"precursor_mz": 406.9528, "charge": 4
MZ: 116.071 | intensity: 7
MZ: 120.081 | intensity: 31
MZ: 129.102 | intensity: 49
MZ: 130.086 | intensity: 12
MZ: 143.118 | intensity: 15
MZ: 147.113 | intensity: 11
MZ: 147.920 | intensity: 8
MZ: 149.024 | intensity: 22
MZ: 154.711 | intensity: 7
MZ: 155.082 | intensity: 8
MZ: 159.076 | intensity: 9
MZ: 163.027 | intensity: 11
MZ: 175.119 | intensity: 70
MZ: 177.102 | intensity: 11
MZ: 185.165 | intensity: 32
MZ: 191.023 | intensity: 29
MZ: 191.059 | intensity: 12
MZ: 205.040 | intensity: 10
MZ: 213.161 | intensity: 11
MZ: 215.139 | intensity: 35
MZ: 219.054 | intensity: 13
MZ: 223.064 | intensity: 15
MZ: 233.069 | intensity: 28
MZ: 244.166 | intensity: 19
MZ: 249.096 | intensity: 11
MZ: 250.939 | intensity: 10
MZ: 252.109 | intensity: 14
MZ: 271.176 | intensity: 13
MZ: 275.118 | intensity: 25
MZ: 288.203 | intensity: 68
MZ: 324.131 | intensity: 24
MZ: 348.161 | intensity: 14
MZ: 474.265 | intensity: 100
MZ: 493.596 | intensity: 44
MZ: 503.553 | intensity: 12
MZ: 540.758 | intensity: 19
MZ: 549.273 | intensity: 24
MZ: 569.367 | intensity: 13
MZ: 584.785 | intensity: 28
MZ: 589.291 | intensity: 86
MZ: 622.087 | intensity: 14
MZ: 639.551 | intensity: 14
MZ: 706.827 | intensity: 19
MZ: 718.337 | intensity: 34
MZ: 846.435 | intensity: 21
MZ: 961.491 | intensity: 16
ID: VLEDAHNKEN(deam)GELR, probability 0.99
Mods: deamidation on N10
Chemical formula: C67H109N21O26
Precursor mass error: -1.9 ppm
Explained intensity: 51%
Source protein: Unconventional myosin-Vb (Myo5b, P21271)
Organism: Mus musculus
Order taken from the database: V1-L2, E3-D4, H6-N7, G11-E12
Annotated peaks:
MZ: 116.071 | intensity: 7 | ion: ?
MZ: 120.081 | intensity: 31 | ion: ?
MZ: 129.102 | intensity: 49 | ion: ?
MZ: 130.086 | intensity: 12 | ion: ?
MZ: 143.118 | intensity: 15 | ion: ?
MZ: 147.113 | intensity: 11 | ion: ?
MZ: 147.920 | intensity: 8 | ion: ?
MZ: 149.024 | intensity: 22 | ion: ?
MZ: 154.711 | intensity: 7 | ion: ?
MZ: 155.082 | intensity: 8 | ion: ?
MZ: 159.076 | intensity: 9 | ion: ?
MZ: 163.027 | intensity: 11 | ion: ?
MZ: 175.119 | intensity: 70 | ion: y1
MZ: 177.102 | intensity: 11 | ion: ?
MZ: 185.165 | intensity: 32 | ion: a2
MZ: 191.023 | intensity: 29 | ion: ?
MZ: 191.059 | intensity: 12 | ion: ?
MZ: 205.040 | intensity: 10 | ion: ?
MZ: 213.161 | intensity: 11 | ion: b2
MZ: 215.139 | intensity: 35 | ion: ?
MZ: 219.054 | intensity: 13 | ion: ?
MZ: 223.064 | intensity: 15 | ion: ?
MZ: 233.069 | intensity: 28 | ion: ?
MZ: 244.166 | intensity: 19 | ion: ?
MZ: 249.096 | intensity: 11 | ion: ?
MZ: 250.939 | intensity: 10 | ion: ?
MZ: 252.109 | intensity: 14 | ion: int(HN)
MZ: 271.176 | intensity: 13 | ion: y2-NH3
MZ: 275.118 | intensity: 25 | ion: ?
MZ: 288.203 | intensity: 68 | ion: y2
MZ: 324.131 | intensity: 24 | ion: int(DAH)
MZ: 348.161 | intensity: 14 | ion: ?
MZ: 474.265 | intensity: 100 | ion: y4
MZ: 493.596 | intensity: 44 | ion: ?
MZ: 503.553 | intensity: 12 | ion: ?
MZ: 540.758 | intensity: 19 | ion: y9-NH3²⁺
MZ: 549.273 | intensity: 24 | ion: y9²⁺
MZ: 569.367 | intensity: 13 | ion: ?
MZ: 584.785 | intensity: 28 | ion: y10²⁺
MZ: 589.291 | intensity: 86 | ion: y5
MZ: 622.087 | intensity: 14 | ion: ?
MZ: 639.551 | intensity: 14 | ion: ?
MZ: 706.827 | intensity: 19 | ion: y12²⁺
MZ: 718.337 | intensity: 34 | ion: y6
MZ: 846.435 | intensity: 21 | ion: y7
MZ: 961.491 | intensity: 16 | ion: ?

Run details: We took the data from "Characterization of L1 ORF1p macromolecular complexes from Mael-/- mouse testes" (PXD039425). The material is from Mus musculus. Sample details: strain: C57BL/6; material: testis extract; genotype: Mael knockout; time: 3 months of age; treatment: anti-ORF1p immunoprecipitation; extract: 300 mM KCl wash; rnase treatment: none. The peptides come from proteins digested with trypsin. The fragmentation method was HCD, and the measurements were made on Q Exactive.